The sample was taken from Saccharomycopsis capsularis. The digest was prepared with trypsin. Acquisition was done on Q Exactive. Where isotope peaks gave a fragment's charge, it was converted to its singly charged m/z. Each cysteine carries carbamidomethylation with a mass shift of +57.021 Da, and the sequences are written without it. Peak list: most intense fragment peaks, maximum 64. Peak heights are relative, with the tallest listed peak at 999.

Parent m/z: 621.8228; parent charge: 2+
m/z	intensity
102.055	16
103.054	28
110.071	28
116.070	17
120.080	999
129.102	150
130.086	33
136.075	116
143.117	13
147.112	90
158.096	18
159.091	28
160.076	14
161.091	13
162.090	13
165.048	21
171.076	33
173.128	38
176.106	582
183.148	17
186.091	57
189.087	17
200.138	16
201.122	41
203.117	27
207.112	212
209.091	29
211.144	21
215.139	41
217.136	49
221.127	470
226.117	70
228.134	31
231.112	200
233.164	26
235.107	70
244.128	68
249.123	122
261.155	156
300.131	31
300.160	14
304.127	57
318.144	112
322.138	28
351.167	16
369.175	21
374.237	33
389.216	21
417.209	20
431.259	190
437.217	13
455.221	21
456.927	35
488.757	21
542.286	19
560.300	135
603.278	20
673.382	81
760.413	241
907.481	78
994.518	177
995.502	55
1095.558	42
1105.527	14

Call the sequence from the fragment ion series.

Precursor (2+) at m/z 621.8228: neutral mass 1241.631 Da.

y ladder as read from the C-terminus, with water plus a proton (19.018) as the base:
y1 147.112: +128.094 = K
y2 261.155: +114.043 = N
y3 374.237: +113.082 = L/I
y4 431.259: +57.022 = G
y5 560.300: +129.041 = E
y6 673.382: +113.082 = L/I
y7 760.413: +87.031 = S
y8 907.481: +147.068 = F
y9 994.518: +87.037 = S
y10 1095.558: +101.040 = T
What remains between the final y ion and the whole peptide (MH+)? 147.08 = F

Spectrum assigned to FTSFSIEGLNK (calc. 1241.629 Da). These steps cannot tell L from I.

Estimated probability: 99%
Peak labels:
102.055 → immonium E
120.080 → immonium F
129.102 → y1-H2O+
130.086 → y1-NH3+
147.112 → y1+
161.091 → int. TS-CO
171.076 → int. TS-H2O
173.128 → int. SI-CO
189.087 → int. TS
200.138 → int. LN-CO
201.122 → int. SI
207.112 → int. SF-CO
221.127 → a2+
228.134 → int. LN
231.112 → b2-H2O+
235.107 → int. SF
244.128 → y2-NH3+
249.123 → b2+
261.155 → y2+
304.127 → int. SFS-H2O
318.144 → b3-H2O+
322.138 → int. SFS
374.237 → y3+
431.259 → y4+
488.757 → y9-H2O++
542.286 → y5-H2O+
560.300 → y5+
673.382 → y6+
760.413 → y7+
907.481 → y8+
994.518 → y9+
1095.558 → y10+